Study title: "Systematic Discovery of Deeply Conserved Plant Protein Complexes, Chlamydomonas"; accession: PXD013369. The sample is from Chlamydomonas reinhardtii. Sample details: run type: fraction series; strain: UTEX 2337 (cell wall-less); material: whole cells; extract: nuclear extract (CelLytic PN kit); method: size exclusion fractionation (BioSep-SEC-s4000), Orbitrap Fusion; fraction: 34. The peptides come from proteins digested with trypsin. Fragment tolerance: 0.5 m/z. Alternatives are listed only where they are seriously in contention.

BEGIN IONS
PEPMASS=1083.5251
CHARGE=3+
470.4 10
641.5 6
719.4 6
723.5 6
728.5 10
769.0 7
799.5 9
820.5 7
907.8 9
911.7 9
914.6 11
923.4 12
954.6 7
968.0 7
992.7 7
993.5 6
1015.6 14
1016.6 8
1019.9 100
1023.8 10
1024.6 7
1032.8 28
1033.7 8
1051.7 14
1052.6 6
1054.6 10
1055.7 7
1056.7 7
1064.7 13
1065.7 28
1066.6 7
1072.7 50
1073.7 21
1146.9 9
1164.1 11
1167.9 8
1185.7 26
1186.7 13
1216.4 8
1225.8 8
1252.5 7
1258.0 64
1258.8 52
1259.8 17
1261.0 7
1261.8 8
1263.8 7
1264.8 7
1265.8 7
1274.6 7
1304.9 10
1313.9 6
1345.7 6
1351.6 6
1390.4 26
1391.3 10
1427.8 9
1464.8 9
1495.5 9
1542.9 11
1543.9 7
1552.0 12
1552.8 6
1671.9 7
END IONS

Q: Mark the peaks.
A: y11 at 1072.7, b21^2 at 1032.8, b29^2 at 1390.4, y12 at 1185.7, y11 iso1 at 1073.7, y10 at 1015.6, b11 at 1051.7, y12 iso1 at 1186.7, y32^3 at 1064.7, b32^2 at 1552.0, b9 at 923.4, y9 at 914.6, y16 or b32-H2O^2 at 1542.9, b21-H2O^2 at 1023.8, b27^2 at 1304.9, y7 at 728.5, y4 at 470.4, y11-H2O at 1054.6, y15 at 1427.8, y8 at 799.5, b31^2 at 1495.5, b15 at 1464.8, b18^2 at 911.7, b25^2 at 1225.8, y10 iso1 at 1016.6, y26^2 at 1263.8, y17 at 1671.9, y13 at 1313.9, y6 at 641.5, b14 at 1351.6, b7 at 723.5, b11 iso1 at 1052.6

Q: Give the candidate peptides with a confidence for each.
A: GHAVVC[Carbamidomethyl]VAEGAGQDILEDGGQIGTDASGNPILK, 0.99